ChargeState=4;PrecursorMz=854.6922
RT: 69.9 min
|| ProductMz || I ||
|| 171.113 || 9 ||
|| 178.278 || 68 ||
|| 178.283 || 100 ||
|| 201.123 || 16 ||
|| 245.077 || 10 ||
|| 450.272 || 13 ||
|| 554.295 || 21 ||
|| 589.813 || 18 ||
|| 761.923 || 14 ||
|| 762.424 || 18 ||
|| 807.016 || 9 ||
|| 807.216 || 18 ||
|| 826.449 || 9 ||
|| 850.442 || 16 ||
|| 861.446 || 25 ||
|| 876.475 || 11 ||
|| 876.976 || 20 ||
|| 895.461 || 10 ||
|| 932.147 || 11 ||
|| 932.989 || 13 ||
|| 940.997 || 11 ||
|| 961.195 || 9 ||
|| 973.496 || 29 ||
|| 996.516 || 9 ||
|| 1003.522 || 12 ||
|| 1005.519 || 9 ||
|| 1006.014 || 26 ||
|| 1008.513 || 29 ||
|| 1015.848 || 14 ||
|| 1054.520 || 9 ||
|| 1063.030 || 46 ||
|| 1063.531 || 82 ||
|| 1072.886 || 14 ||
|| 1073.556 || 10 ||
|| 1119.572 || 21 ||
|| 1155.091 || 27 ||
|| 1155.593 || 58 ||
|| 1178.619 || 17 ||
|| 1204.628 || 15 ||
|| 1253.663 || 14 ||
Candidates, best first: {"VTGLQAYGAFVALDEETQGLVHISEVTHGFVK": "90%"}
Chemical formula: C155H239N39O48; Theoretical neutral mass: 3414.7460 Da; Share of listed intensity explained: 57%; Bonds covered: 14 of 31; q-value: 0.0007
Fragment ions: 201.12 b(2)+ | 450.27 y(4)+ | 761.92 y(14)++ | 762.42 y(14)++ isotope | 850.44 p-NH3++++ | 861.45 b(9)+ | 876.48 y(16)++ | 876.98 y(16)++ isotope | 941.00 y(17)++ | 996.52 y(18)-H2O++ | 1003.52 y(9)+ | 1005.52 y(18)++ | 1008.51 b(10)+ | 1015.85 y(28)+++ | 1054.52 y(19)-NH3++ | 1063.03 y(19)++ | 1063.53 y(19)++ isotope | 1119.57 y(20)++ | 1155.09 y(21)++ | 1155.59 y(21)++ isotope | 1178.62 b(12)+ | 1204.63 y(22)++ | 1253.66 y(11)+

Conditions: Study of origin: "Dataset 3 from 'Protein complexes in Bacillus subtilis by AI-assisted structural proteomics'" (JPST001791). Taxon: Bacillus subtilis subsp. subtilis str. 168. The sample: strain: 168; material: cells, soluble proteome; treatment: in-cell crosslinking with DSSO; extract: crosslinked peptides enriched by cation exchange and size exclusion chromatography. Proteolytic enzyme: trypsin. The instrument in this experiment was Orbitrap Fusion Lumos.